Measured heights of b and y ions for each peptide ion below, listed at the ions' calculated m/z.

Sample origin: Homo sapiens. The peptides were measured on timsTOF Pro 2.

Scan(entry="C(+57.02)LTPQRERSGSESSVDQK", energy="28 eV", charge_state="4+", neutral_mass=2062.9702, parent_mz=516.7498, peaks=[
    (275.171, 100, "y2"),
    (375.170, 90, "b3"),
    (390.198, 51, "y3"),
    (489.267, 74, "y4"),
    (521.267, 69, "b8(2+)"),
    (576.299, 86, "y5"),
    (593.293, 76, "b10(2+)"),
    (636.809, 41, "b11(2+)"),
    (663.331, 82, "y6"),
    (701.331, 54, "b12(2+)"),
    (744.847, 62, "b13(2+)"),
    (756.382, 38, "b6"),
    (788.363, 48, "b14(2+)"),
    (885.425, 41, "b7"),
    (895.410, 58, "b16(2+)"),
    (895.935, 87, "y16(2+)")
])

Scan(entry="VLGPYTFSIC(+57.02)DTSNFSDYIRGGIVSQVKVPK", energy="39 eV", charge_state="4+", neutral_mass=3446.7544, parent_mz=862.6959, peaks=[
    (213.160, 35, "b2"),
    (244.166, 32, "y2"),
    (270.181, 30, "b3"),
    (343.234, 5, "y3"),
    (367.234, 44, "b4"),
    (393.248, 21, "y7(2+)"),
    (442.782, 31, "y8(2+)"),
    (530.297, 42, "b5"),
    (631.345, 36, "b6"),
    (634.396, 32, "y12(2+)"),
    (690.938, 39, "y13(2+)"),
    (698.456, 50, "y6"),
    (772.470, 37, "y14(2+)"),
    (778.413, 37, "b7"),
    (785.488, 21, "y7"),
    (829.983, 29, "y15(2+)"),
    (865.445, 35, "b8"),
    (873.499, 65, "y16(2+)"),
    (884.556, 23, "y8"),
    (947.033, 59, "y17(2+)"),
    (978.529, 44, "b9"),
    (997.640, 21, "y9"),
    (1004.055, 28, "y18(2+)"),
    (1047.571, 100, "y19(2+)"),
    (1098.095, 36, "y20(2+)"),
    (1111.683, 26, "y11"),
    (1138.560, 22, "b10"),
    (1155.608, 76, "y21(2+)"),
    (1235.623, 29, "y22(2+)"),
    (1253.587, 8, "b11"),
    (1282.610, 24, "b23(2+)"),
    (1292.165, 22, "y23(2+)"),
    (1332.144, 36, "b24(2+)"),
    (1335.681, 68, "y24(2+)"),
    (1354.635, 39, "b12"),
    (1555.710, 22, "b14")
])

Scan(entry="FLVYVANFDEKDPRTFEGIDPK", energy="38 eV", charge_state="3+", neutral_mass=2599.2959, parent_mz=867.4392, peaks=[
    (244.166, 30, "y2"),
    (261.160, 8, "b2"),
    (359.193, 15, "y3"),
    (360.228, 36, "b3"),
    (523.292, 6, "b4"),
    (529.298, 31, "y5"),
    (580.309, 100, "y10(2+)"),
    (622.360, 22, "b5"),
    (693.397, 55, "b6"),
    (701.870, 33, "y12(2+)"),
    (766.391, 34, "y13(2+)"),
    (823.905, 11, "y14(2+)"),
    (897.439, 17, "y15(2+)"),
    (906.457, 7, "y8"),
    (954.460, 29, "y16(2+)"),
    (989.979, 57, "y17(2+)"),
    (1039.513, 23, "y18(2+)"),
    (1062.558, 6, "y9"),
    (1121.045, 32, "y19(2+)"),
    (1121.563, 7, "b19(2+)"),
    (1159.611, 24, "y10"),
    (1170.579, 30, "y20(2+)"),
    (1179.076, 72, "b20(2+)"),
    (1198.578, 18, "b10"),
    (1227.121, 24, "y21(2+)"),
    (1441.700, 18, "b12")
])

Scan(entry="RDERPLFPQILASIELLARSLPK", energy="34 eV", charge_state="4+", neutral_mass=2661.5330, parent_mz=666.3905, peaks=[
    (244.166, 43, "y2"),
    (336.214, 69, "y6(2+)"),
    (401.178, 78, "b3"),
    (444.282, 54, "y4"),
    (449.298, 59, "y8(2+)"),
    (457.746, 57, "b7(2+)"),
    (513.819, 54, "y9(2+)"),
    (557.279, 52, "b4"),
    (570.301, 35, "b9(2+)"),
    (570.361, 68, "y10(2+)"),
    (600.383, 12, "y5"),
    (626.844, 85, "b10(2+)"),
    (649.396, 48, "y12(2+)"),
    (654.332, 48, "b5"),
    (671.420, 84, "y6"),
    (683.385, 38, "b11(2+)"),
    (718.904, 48, "b12(2+)"),
    (762.420, 39, "b13(2+)"),
    (784.504, 64, "y7"),
    (818.962, 37, "b14(2+)"),
    (826.509, 38, "y15(2+)"),
    (875.035, 70, "y16(2+)"),
    (883.483, 100, "b15(2+)"),
    (897.588, 62, "y8"),
    (940.025, 38, "b16(2+)"),
    (1026.631, 36, "y9"),
    (1139.715, 37, "y10"),
    (1226.747, 22, "y11"),
    (1297.784, 44, "y12")
])

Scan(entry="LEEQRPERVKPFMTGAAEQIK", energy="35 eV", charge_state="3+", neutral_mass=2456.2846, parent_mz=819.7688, peaks=[
    (633.352, 100, "b10(2+)"),
    (901.485, 94, "y16(2+)"),
    (935.486, 69, "b16(2+)"),
    (971.004, 40, "b17(2+)"),
    (1095.550, 7, "y10"),
    (1099.555, 30, "b19(2+)"),
    (1156.097, 92, "b20(2+)")
])